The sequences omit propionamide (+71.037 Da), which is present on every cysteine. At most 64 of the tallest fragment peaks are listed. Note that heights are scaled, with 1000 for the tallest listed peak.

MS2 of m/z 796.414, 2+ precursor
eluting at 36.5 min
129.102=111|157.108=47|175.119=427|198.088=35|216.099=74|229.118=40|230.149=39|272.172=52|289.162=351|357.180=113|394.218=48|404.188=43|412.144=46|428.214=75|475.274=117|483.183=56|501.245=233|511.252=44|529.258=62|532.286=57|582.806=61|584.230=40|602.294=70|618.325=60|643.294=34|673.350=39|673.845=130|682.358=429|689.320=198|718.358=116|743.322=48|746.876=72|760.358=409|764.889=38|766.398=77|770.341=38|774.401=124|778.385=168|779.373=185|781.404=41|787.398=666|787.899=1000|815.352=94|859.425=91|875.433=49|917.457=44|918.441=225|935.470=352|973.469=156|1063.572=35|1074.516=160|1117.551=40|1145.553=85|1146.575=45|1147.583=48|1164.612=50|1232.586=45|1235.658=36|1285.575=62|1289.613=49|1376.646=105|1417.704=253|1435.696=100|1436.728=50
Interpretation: VEQATKPSFESGRR (prob. 99%)
Calculated monoisotopic mass: 1590.8114 Da
Explained intensity: 47%
Protein match: RNA-binding motif protein, X chromosome (RBMX, P38159)
Position in protein: 81-94
Species: Homo sapiens
Precursor neutral mass: 1590.813 Da
Residues whose order the peaks leave open: P7-E10, S11-R13
Identified fragments:
129.102=111 [n/a]|157.108=47 [y1-H2O]|175.119=427 [y1]|198.088=35 [n/a]|216.099=74 [n/a]|229.118=40 [b2]|230.149=39 [int(TK)]|272.172=52 [n/a]|289.162=351 [n/a]|357.180=113 [b3]|394.218=48 [n/a]|404.188=43 [n/a]|412.144=46 [n/a]|428.214=75 [b4]|475.274=117 [y4]|483.183=56 [n/a]|501.245=233 [n/a]|511.252=44 [b5-H2O]|529.258=62 [b5]|532.286=57 [y9 2+]|582.806=61 [y10 2+]|584.230=40 [n/a]|602.294=70 [n/a]|618.325=60 [y11 2+]|643.294=34 [n/a]|673.350=39 [y12-H2O 2+]|673.845=130 [y12-NH3 2+]|682.358=429 [y12 2+]|689.320=198 [n/a]|718.358=116 [n/a]|743.322=48 [n/a]|746.876=72 [y13 2+]|760.358=409 [n/a]|764.889=38 [n/a]|766.398=77 [n/a]|770.341=38 [n/a]|774.401=124 [n/a]|778.385=168 [n/a]|779.373=185 [n/a]|781.404=41 [n/a]|787.398=666 [n/a]|787.899=1000 [p-NH3 2+]|815.352=94 [n/a]|859.425=91 [n/a]|875.433=49 [n/a]|917.457=44 [y8-H2O]|918.441=225 [y8-NH3]|935.470=352 [y8]|973.469=156 [n/a]|1063.572=35 [y9]|1074.516=160 [n/a]|1117.551=40 [b10]|1145.553=85 [n/a]|1146.575=45 [n/a]|1147.583=48 [y10-NH3]|1164.612=50 [y10]|1232.586=45 [n/a]|1235.658=36 [y11]|1285.575=62 [n/a]|1289.613=49 [n/a]|1376.646=105 [n/a]|1417.704=253 [b13]|1435.696=100 [n/a]|1436.728=50 [n/a]

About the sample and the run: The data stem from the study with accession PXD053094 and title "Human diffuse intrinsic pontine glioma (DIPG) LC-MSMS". Material from Homo sapiens was analysed. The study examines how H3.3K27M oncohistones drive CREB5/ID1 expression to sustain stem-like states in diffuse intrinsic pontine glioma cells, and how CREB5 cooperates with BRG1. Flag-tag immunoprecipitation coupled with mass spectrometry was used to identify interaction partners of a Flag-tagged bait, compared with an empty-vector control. Recorded for this sample: material: anti-Flag immunoprecipitate from whole-cell lysate; extract: Flag affinity pull-down, SDS-PAGE gel bands. Proteins were cut into peptides with trypsin. Data were collected with HCD fragmentation on Q Exactive HF.